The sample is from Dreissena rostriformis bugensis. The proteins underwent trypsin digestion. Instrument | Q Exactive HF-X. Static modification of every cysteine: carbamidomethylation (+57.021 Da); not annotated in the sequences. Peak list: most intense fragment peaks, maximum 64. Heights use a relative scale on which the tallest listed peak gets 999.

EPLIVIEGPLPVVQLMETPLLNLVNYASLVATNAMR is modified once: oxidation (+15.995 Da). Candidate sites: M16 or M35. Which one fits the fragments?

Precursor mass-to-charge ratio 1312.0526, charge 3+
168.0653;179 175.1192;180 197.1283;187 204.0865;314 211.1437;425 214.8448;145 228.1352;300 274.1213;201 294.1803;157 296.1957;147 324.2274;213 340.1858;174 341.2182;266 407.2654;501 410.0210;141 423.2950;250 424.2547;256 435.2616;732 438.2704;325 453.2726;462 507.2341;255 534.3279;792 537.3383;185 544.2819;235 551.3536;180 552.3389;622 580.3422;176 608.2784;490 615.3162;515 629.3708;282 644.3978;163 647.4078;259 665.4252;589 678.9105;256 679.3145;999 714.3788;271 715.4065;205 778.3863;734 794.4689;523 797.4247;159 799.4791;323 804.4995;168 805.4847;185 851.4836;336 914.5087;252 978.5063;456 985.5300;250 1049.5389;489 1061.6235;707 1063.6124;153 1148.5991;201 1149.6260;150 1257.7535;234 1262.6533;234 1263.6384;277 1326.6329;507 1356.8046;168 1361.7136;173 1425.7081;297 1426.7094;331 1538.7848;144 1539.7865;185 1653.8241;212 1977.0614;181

Evidence: y6 at 679.3145, y7 at 778.3863 and y12 at 1326.6329. Fits M35. Does not fit M16. The peptide is EPLIVIEGPLPVVQLMETPLLNLVNYASLVATNAM[Oxidation]R, with the modification on M35.

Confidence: 99%
Explained peaks: 175.1192 is y1, 197.1283 is int PV, 211.1437 is int PL, 228.1352 is int VQ, 296.1957 is int PVV, 324.2274 is int PLI, 340.1858 is b3, 341.2182 is int VQL, 407.2654 is int PLPV, 423.2950 is int PLIV, 424.2547 is int PVVQ, 435.2616 is b4-H2O, 438.2704 is int PLLN, 453.2726 is b4, 507.2341 is y4, 534.3279 is b5-H2O, 537.3383 is int PVVQL, 544.2819 is y5-CH4SO, 551.3536 is int PLLNL, 552.3389 is b5, 608.2784 is y5, 615.3162 is y6-CH4SO, 647.4078 is b6-H2O, 665.4252 is b6, 679.3145 is y6, 778.3863 is y7, 794.4689 is b7, 851.4836 is b8, 914.5087 is y9-CH4SO, 978.5063 is y9, 1049.5389 is y10, 1061.6235 is b10, 1148.5991 is y11-CH4SO, 1257.7535 is b12, 1262.6533 is y12-CH4SO, 1326.6329 is y12, 1356.8046 is b13, 1361.7136 is y13-CH4SO, 1425.7081 is y13, 1426.7094 is y13 13C, 1538.7848 is y14, 1539.7865 is y14 13C